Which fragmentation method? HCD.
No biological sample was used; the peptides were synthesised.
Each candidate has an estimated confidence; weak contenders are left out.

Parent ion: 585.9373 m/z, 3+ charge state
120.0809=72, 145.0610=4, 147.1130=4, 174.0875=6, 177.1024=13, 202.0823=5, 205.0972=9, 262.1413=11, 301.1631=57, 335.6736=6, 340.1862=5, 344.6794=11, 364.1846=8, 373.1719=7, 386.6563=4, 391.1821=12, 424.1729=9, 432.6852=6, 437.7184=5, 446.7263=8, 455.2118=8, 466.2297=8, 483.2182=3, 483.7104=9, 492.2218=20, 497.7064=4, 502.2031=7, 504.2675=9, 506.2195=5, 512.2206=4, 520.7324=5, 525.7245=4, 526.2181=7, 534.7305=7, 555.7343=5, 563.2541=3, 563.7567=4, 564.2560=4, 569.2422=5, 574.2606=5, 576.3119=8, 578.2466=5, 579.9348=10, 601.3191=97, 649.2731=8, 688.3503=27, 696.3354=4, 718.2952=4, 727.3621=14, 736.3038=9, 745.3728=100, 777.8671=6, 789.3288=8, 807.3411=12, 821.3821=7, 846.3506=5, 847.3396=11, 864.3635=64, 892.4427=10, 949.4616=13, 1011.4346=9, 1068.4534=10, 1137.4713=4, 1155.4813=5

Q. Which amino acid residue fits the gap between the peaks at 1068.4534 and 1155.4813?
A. Difference 87.0279, in line with serine (S) (residue mass 87.0320).

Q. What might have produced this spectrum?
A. NSYHFSAGFGSPIEDK - 0.99

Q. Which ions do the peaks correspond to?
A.
- 147.1130: y1
- 262.1413: y2
- 391.1821: y3
- 504.2675: y4
- 601.3191: y5
- 301.1631: y5²⁺
- 688.3503: y6
- 344.6794: y6²⁺
- 745.3728: y7
- 892.4427: y8
- 446.7263: y8²⁺
- 949.4616: y9
- 696.3354: y13²⁺
- 777.8671: y14²⁺
- 821.3821: y15²⁺
- 202.0823: b2
- 502.2031: b4
- 649.2731: b5
- 736.3038: b6
- 807.3411: b7
- 864.3635: b8
- 432.6852: b8²⁺
- 1011.4346: b9
- 506.2195: b9²⁺
- 1068.4534: b10
- 534.7305: b10²⁺
- 1155.4813: b11
- 578.2466: b11²⁺
- 373.1719: y3-H2O
- 335.6736: y6-H2O²⁺
- 727.3621: y7-H2O
- 364.1846: y7-H2O²⁺
- 437.7184: y8-H2O²⁺
- 466.2297: y9-H2O²⁺
- 718.2952: b6-H2O
- 789.3288: b7-H2O
- 846.3506: b8-H2O
- 847.3396: b8-NH3
- 424.1729: b8-NH3²⁺
- 497.7064: b9-NH3²⁺
- 525.7245: b10-H2O²⁺
- 526.2181: b10-NH3²⁺
- 1137.4713: b11-H2O
- 569.2422: b11-H2O²⁺
- 174.0875: a2
- 579.9348: parent-H2O³⁺
- 145.0610: internal-GS
- 177.1024: internal-GF-CO
- 205.0972: internal-GF
- 340.1862: internal-PIE
- 455.2118: internal-PIED
- 120.0809: immonium F